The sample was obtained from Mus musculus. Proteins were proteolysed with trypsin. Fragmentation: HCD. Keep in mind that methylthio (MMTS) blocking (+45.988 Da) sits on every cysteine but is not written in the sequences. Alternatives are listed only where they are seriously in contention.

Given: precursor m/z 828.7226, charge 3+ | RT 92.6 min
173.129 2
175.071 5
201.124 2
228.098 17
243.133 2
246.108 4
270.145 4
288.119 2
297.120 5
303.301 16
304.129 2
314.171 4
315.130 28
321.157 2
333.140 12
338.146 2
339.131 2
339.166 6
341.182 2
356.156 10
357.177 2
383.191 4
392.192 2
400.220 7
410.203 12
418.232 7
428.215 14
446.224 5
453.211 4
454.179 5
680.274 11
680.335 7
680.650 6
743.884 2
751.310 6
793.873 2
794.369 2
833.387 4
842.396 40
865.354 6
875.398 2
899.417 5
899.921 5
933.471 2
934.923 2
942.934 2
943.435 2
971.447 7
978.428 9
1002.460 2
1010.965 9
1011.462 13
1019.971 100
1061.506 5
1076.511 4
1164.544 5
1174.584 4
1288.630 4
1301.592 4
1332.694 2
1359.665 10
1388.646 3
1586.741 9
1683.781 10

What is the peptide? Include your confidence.
  SSASLPGSNPPTSHSVLNAPESCAK - 99%

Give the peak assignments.
175.071 [b2], 201.124 [y2-NH3], 228.098 [b3-H2O], 246.108 [b3], 315.130 [b4-H2O], 333.140 [b4], 356.156 [int PGSN], 383.191 [int PPTS], 410.203 [int NPPT], 418.232 [a5], 428.215 [b5-H2O], 446.224 [b5], 453.211 [int PGSNP], 454.179 [y4], 680.274 [y6], 751.310 [y7], 793.873 [y15++], 794.369 [y15++ isotope], 833.387 [y16-H2O++], 842.396 [y16++], 865.354 [y8], 899.417 [y17++], 899.921 [y17++ isotope], 942.934 [y18++], 943.435 [y18++ isotope], 971.447 [y19++], 1010.965 [y20-H2O++], 1011.462 [y20-NH3++], 1019.971 [y20++], 1076.511 [y21++], 1164.544 [y11], 1301.592 [y12], 1586.741 [y15], 1683.781 [y16]

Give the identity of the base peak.
Ion y20++ is the peak at m/z 1019.971: the last 20 residues (PGSNPPTSHSVLNAPESCAK), charge 2+.

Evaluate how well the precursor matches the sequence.
Since the calculated m/z is 828.7213, the error works out to +1.6 ppm.